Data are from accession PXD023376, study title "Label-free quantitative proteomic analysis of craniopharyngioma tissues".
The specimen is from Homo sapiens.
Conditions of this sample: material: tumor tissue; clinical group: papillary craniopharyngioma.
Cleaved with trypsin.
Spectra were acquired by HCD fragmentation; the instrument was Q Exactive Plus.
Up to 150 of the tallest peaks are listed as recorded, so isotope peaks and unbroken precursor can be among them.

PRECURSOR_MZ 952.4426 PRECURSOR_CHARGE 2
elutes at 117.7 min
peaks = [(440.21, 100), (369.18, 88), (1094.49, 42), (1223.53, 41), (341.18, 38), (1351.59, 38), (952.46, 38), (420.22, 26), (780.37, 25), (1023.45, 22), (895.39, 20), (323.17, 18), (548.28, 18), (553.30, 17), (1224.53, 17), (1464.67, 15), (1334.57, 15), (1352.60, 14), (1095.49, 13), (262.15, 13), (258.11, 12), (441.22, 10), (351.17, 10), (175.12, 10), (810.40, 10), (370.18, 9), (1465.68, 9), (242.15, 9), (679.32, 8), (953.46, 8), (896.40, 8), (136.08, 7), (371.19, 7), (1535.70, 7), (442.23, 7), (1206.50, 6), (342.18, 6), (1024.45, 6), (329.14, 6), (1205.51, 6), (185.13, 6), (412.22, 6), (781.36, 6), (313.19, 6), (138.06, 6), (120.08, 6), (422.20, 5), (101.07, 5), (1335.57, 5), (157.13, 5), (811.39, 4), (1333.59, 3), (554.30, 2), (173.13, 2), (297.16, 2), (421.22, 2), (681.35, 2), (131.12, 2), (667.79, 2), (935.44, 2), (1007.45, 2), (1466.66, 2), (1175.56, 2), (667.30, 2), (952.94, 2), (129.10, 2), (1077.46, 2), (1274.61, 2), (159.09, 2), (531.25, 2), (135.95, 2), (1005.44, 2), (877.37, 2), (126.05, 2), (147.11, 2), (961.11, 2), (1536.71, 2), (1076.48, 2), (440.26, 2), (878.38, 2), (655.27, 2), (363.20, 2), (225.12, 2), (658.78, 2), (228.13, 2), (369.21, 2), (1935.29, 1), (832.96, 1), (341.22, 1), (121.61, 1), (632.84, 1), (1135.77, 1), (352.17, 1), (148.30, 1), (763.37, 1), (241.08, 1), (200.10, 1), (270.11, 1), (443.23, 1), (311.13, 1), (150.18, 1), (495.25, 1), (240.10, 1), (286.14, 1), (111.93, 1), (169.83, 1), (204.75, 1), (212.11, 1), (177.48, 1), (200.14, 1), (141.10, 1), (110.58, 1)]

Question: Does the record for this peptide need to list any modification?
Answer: Yes. To be listed: cyclisation to pyroglutamate on the N-terminus.

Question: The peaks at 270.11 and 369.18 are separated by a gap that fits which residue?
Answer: They sit 99.07 apart, and that matches valine (V) (residue mass 99.07).

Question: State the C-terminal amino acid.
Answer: That is arginine (R).

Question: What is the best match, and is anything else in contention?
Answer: [Gln->pyro-Glu]-QGTVALQEAQDTMQGTSR [99%]

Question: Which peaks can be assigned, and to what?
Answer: 175.12: y1, 262.15: y2, 363.20: y3, 420.22: y4, 548.28: y5, 679.32: y6, 780.37: y7, 895.39: y8, 1023.45: y9, 1094.49: y10, 1223.53: y11, 1351.59: y12, 1464.67: y13, 1535.70: y14, 270.11: b3, 369.18: b4, 440.21: b5, 553.30: b6, 681.35: b7, 810.40: b8, 531.25: y5-NH3, 877.37: y8-H2O, 1005.44: y9-H2O, 1076.48: y10-H2O, 1077.46: y10-NH3, 1205.51: y11-H2O, 1206.50: y11-NH3, 1333.59: y12-H2O, 1334.57: y12-NH3, 667.30: y12-H2O^2, 667.79: y12-NH3^2, 351.17: b4-H2O, 422.20: b5-H2O, 1466.66: b14-H2O, 341.18: a4, 412.22: a5, 157.13: int. AL-CO, 185.13: int. AL, 200.10: int. AQ, 240.10: int. QE-H2O, 242.15: int. LQ, 258.11: int. QE, 313.19: int. ALQ, 329.14: int. QEA, 371.19: int. LQE, 442.23: int. ALQE, 101.07: immonium Q, 342.18: a4 isotope, 370.18: b4 isotope, 421.22: y4 isotope, 441.22: b5 isotope, 443.23: int. ALQE isotope, 554.30: b6 isotope, 781.36: y7 isotope, 811.39: b8 isotope, 878.38: y8-H2O isotope, 896.40: y8 isotope, 1024.45: y9 isotope, 1095.49: y10 isotope, 1224.53: y11 isotope, 1335.57: y12-NH3 isotope, 1352.60: y12 isotope, 1536.71: y14 isotope

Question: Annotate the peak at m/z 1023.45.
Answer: m/z 1023.45 is assigned as y9, that is, the last 9 residues (QDTMQGTSR), charge 1+.